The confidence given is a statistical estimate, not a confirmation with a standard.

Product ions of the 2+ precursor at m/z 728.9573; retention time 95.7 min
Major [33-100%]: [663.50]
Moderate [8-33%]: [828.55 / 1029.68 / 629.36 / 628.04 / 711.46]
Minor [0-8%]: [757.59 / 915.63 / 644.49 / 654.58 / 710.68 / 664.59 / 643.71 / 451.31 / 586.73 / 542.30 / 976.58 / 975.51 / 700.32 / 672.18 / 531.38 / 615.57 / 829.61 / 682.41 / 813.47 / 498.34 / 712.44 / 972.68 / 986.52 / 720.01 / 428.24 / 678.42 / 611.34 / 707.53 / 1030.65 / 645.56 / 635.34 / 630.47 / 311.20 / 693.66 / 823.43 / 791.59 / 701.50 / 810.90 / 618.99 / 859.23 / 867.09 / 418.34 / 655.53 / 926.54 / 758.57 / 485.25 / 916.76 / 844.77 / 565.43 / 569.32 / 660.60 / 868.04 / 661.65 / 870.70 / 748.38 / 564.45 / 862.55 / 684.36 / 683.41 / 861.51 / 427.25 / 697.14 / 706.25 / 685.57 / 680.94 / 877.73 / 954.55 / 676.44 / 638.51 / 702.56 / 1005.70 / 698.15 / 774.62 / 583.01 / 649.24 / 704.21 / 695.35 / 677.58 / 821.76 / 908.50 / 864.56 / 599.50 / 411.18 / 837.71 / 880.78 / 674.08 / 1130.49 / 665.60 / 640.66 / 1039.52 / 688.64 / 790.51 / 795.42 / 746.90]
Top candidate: [TMTpro]-LIILASGGPQAL
Confidence in the match: almost certain
PTMs: a TMTpro tag on the N-terminus
Bonds covered: 7 of 11
Source protein: Catenin beta-1 (CTNNB1, P35222)
Termini: one end was not made by the enzyme
Peaks accounted for:
| m/z | ion |
|---|---|
| 428.24 | y4 |
| 531.38 | b2 |
| 542.30 | y6 |
| 611.34 | y7-H2O |
| 629.36 | y7 |
| 630.47 | y7 13C |
| 644.49 | b3 |
| 645.56 | b3 13C |
| 682.41 | y8-H2O |
| 683.41 | y8-H2O 13C |
| 700.32 | y8 |
| 701.50 | y8 13C |
| 720.01 | precursor-H2O^2 |
| 757.59 | b4 |
| 758.57 | b4 13C |
| 813.47 | y9 |
| 828.55 | b5 |
| 829.61 | b5 13C |
| 915.63 | b6 |
| 916.76 | b6 13C |
| 972.68 | b7 |
| 1029.68 | b8 |
| 1030.65 | b8 13C |

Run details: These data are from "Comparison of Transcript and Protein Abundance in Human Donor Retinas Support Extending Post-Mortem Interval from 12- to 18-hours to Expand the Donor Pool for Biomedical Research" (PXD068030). This one is from Homo sapiens. Conditions of this sample: material: retina (macular punch inferior to fovea); mixed in multiplex: post-mortem interval 12 h and 18 h, 7 donors; fraction: high pH fraction 32% acetonitrile. Enzyme: trypsin. Spectra from Orbitrap Eclipse, fragmentation method CID. Fragments were measured at unit resolution, so match them within 0.5 m/z.